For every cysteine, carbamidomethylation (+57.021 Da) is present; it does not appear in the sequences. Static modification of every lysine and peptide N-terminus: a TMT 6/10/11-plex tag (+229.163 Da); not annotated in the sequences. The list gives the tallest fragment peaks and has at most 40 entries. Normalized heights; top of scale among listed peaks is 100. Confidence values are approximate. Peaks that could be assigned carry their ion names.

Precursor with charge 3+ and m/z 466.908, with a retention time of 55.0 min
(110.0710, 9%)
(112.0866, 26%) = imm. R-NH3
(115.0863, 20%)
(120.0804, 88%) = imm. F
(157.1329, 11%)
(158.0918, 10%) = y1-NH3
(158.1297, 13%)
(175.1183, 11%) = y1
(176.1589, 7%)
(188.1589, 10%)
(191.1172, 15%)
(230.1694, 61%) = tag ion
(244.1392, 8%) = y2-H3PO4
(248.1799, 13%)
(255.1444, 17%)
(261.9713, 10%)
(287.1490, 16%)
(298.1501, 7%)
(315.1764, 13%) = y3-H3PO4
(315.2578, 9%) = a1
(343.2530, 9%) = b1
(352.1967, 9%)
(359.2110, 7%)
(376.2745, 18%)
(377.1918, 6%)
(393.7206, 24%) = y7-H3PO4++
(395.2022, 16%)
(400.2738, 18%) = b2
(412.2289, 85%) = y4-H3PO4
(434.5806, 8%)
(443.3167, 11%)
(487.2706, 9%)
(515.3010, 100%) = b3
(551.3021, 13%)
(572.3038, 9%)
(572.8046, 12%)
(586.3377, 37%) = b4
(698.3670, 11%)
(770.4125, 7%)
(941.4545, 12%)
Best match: LGDAFRPAS(ph)R
Assignment confidence: confident, 99%
PTMs: phosphorylation on S9
Matched intensity: 63%
Bonds covered: 5 of 9
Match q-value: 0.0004
Species: Homo sapiens
Order taken from the database: F5-S9

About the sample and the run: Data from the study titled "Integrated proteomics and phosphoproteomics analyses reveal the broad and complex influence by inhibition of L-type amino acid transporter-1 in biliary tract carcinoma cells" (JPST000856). This one is from Homo sapiens. Experimental condition: strain: KKU-100; material: biliary tract cancer cells; extract: IMAC phosphopeptide enrichment. The digest was prepared with trypsin. Instrument = Q Exactive.